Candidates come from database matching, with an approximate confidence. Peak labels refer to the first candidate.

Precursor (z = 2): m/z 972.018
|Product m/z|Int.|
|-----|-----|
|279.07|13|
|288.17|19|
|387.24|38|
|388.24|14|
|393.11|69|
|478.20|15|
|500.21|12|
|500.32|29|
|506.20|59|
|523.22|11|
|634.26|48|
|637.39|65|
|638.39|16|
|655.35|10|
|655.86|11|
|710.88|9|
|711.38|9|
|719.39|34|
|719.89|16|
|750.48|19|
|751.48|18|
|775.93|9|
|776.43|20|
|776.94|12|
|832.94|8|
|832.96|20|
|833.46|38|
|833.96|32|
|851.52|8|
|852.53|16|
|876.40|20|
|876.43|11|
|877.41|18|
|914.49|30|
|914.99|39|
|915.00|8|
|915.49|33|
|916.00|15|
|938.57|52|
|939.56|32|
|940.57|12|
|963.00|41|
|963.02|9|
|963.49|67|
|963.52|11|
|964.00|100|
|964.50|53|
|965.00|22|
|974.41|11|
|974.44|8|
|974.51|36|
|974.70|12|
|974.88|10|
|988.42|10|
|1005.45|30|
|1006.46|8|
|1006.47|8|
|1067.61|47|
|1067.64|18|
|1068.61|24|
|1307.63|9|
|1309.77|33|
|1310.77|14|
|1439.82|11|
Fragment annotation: 288.17 (y2), 387.24 (y3), 500.32 (y4), 637.39 (y5), 750.48 (y6), 851.52 (y7), 938.57 (y8), 1067.61 (y9), 1309.77 (y10), 655.86 (y10 2+), 719.39 (y11 2+), 776.43 (y12 2+), 833.46 (y13 2+), 914.99 (y14 2+), 279.07 (b2), 393.11 (b3), 506.20 (b4), 634.26 (b5), 876.40 (b6), 1005.45 (b7), 988.42 (b7-NH3), 478.20 (a4), 963.00 (precursor-H2O 2+), 964.00 (precursor-NH3 2+), 388.24 (y3 isotope), 638.39 (y5 isotope), 939.56 (y8 isotope), 1006.46 (b7 isotope), 1310.77 (y10 isotope)
Putative peptide: DYNIQK[GG]ESTLHLVLR - 99%
Modified residues: a diglycine remnant of ubiquitin on K6 | Formula: C85H139N25O27 | Calculated mass: 1942.0272 Da | Source protein: Ubiquitin-ribosomal protein eL40 fusion protein (A0A7L5NVQ0) | Measured neutral mass: 1942.021 Da | Cleavage: one end was not made by the enzyme

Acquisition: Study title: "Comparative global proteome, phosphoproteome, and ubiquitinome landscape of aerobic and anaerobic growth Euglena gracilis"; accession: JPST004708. The biological source of the sample is Euglena gracilis. The sample: strain: NIES-48; material: cells; treatment: aerobic; medium: nitrogen-free modified Cramer-Myers medium pH 3.5; extract: K-epsilon-GG ubiquitin remnant peptide enrichment; method: timsTOF HT, 60 min gradient, DDA. Digestion enzyme: trypsin. Low-resolution MS/MS; allow 0.5 m/z on fragment masses.